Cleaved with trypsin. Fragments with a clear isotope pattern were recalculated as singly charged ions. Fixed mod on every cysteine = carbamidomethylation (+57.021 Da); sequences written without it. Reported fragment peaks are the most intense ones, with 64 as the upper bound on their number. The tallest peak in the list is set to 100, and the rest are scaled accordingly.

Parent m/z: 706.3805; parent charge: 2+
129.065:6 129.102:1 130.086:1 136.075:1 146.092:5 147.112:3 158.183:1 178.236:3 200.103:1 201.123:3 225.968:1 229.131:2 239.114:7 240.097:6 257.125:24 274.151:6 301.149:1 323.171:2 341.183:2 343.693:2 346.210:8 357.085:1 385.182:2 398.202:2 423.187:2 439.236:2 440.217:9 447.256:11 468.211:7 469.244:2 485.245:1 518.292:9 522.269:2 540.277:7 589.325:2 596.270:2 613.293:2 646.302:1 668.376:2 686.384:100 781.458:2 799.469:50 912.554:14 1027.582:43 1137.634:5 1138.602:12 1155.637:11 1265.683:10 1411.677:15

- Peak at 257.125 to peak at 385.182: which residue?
  Observed difference: 128.057. Matching residue: glutamine (Q). Residue mass: 128.059.

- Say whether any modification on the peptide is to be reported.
  Yes. Present: deamidation on N5.

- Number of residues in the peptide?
  Residues: 15.

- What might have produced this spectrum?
  GAQQN(deam)IIPAATGAAK (99%)

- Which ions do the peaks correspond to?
  b2 at 129.065, y1-H2O at 129.102, y1-NH3 at 130.086, y1 at 147.112, int. AQ at 200.103, y2-NH3 at 201.123, a3 at 229.131, b3-H2O at 239.114, b3-NH3 at 240.097, b3 at 257.125, int. AATG at 301.149, int. PAAT at 341.183, y8 2+ at 343.693, y4 at 346.210, b4 at 385.182, int. PAATG at 398.202, y5 at 447.256, y6 at 518.292, y7 at 589.325, b6-NH3 at 596.270, b6 at 613.293, y8-H2O at 668.376, y8 at 686.384, y9-H2O at 781.458, y9 at 799.469, y10 at 912.554, y11 at 1027.582, y12-H2O at 1137.634, y12-NH3 at 1138.602, y12 at 1155.637, y13-H2O at 1265.683